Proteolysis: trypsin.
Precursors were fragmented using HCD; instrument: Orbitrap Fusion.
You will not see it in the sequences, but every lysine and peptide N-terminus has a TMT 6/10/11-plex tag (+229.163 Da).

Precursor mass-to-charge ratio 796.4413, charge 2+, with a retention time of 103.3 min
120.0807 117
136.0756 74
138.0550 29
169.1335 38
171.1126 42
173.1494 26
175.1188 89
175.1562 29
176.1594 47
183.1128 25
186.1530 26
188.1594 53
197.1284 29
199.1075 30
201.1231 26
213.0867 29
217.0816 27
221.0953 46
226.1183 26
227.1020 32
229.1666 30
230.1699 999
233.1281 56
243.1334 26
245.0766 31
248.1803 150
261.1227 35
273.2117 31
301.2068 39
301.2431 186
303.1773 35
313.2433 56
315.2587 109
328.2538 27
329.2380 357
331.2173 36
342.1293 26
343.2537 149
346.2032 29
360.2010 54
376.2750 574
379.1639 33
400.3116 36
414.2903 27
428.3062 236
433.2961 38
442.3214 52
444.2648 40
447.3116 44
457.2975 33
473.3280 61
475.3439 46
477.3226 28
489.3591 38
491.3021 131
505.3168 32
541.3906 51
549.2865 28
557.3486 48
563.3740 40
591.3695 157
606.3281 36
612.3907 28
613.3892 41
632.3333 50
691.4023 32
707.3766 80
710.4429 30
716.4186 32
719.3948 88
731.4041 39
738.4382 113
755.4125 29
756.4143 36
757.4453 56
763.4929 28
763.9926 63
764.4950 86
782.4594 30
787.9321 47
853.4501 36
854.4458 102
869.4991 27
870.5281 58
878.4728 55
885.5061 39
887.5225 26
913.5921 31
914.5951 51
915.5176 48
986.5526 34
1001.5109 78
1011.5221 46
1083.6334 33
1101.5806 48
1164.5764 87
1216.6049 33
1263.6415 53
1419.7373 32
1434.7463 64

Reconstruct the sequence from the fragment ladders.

Precursor (2+) at m/z 796.4413: neutral mass 1590.868 Da.

y ladder from the C-terminus, baseline water + proton = 19.018:
y1 376.2750: +357.2572 = K(+229.16)
y2 491.3021: +115.0271 = D
y3 606.3281: +115.0260 = D
y4 707.3766: +101.0485 = T
y5 854.4458: +147.0692 = F
y6 1001.5109: +147.0651 = F
y7 1164.5764: +163.0655 = Y
y8 1263.6415: +99.0651 = V
Whole peptide (MH+) minus the last y ion: 328.23 = V with the terminal +229.16

b series, read from the N-terminus, starting from a proton (1.007):
b1 329.2380: +328.2307 = V with the terminal +229.16
b2 428.3062: +99.0682 = V
b3 591.3695: +163.0633 = Y
b4 738.4382: +147.0687 = F
b5 885.5061: +147.0679 = F
b6 986.5526: +101.0465 = T
b7 1101.5806: +115.0280 = D
b8 1216.6049: +115.0243 = D
Remaining mass between the last b ion and MH+ - H2O: 357.26 = K(+229.16)

matched_peptide = VVYFFTDDK; calculated_mass = 1590.870 Da.

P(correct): 99%
What each peak is:
y_1: 376.28
y_2: 491.30
y_3: 606.33
y_4: 707.38
y_5: 854.45
y_6: 1001.51
y_7: 1164.58
y_8: 1263.64
b_1: 329.24
b_2: 428.31
b_3: 591.37
b_4: 738.44
b_5: 885.51
b_6: 986.55
b_7: 1101.58
b_8: 1216.60
a_1: 301.24
a_2: 400.31
a_3: 563.37
a_4: 710.44
parent-17^2+: 787.93
imm(F): 120.08
imm(Y): 136.08
intact tag: 230.17